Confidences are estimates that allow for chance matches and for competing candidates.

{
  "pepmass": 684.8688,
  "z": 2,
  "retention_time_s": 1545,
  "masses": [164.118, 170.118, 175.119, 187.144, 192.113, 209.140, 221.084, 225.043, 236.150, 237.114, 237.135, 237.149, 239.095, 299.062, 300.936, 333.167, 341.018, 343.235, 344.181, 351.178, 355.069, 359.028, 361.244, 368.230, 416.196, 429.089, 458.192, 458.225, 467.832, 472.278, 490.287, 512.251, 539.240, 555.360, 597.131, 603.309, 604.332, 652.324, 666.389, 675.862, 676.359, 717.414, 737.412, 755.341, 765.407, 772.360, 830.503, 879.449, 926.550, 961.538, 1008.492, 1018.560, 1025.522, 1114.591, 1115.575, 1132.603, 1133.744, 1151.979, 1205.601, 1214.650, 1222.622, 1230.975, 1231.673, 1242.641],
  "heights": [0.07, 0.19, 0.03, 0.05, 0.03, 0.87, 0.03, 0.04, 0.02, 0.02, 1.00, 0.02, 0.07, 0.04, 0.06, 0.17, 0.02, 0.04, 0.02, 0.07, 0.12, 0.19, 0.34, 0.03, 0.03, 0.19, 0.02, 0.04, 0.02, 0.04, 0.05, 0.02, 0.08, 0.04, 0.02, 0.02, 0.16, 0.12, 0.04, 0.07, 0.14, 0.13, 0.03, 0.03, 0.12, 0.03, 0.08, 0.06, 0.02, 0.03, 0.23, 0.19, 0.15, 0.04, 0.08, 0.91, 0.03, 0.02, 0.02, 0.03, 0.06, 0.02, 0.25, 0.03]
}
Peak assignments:
mz,ion
361.24,y2 +K[+86.0368]K
490.29,y3 +E
604.33,y4 +N
717.41,y5 +L
830.50,y6 +L
961.54,y7 +M
1018.56,y8 +G
1132.60,y9 +N
1231.67,y10 +V
237.14,b2 +HV
351.18,b3 +N
539.24,b5 +GM
652.32,b6 +L
765.41,b7 +L
879.45,b8 +N
1008.49,b9 +E
1222.62,b10 +K[+86.0368]
343.24,y2-H2O
472.28,y3-H2O
1114.59,y9-H2O
1115.58,y9-NH3
1214.65,y10-NH3
333.17,b3-H2O
1205.60,b10-NH3
603.31,b10-NH3++
209.14,a2
737.41,a7
675.86,precursor-H2O++
676.36,precursor-NH3++
344.18,internal-EK[+86.0368]
416.20,internal-NGML
458.23,internal-NEK[+86.0368]
Candidate: HVNGMLLNEK[+86.0368]K (strong)
Formula: C59H101N17O18S
Monoisotopic mass: 1367.7231 Da
Measured neutral mass: 1367.723 Da
Order not shown by the fragments: none

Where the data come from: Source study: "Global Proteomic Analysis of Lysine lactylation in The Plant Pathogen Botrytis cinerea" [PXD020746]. Proteome-wide survey of lysine lactylation in the necrotrophic plant pathogen Botrytis cinerea. Mycelial proteins from a pooled set of cultures were digested, lactylated peptides were enriched with a pan anti-lactyllysine antibody and identified by LC-MS/MS; there is no comparison between conditions. Conditions of this sample: organism: Botrytis cinerea; strain: B05.10; material: mycelium; genotype: wild type; medium: YEPD; extract: anti-lactyllysine enriched tryptic peptides. Cleaved with trypsin. The mass spectrometer used was Q Exactive HF, with HCD as the fragmentation method.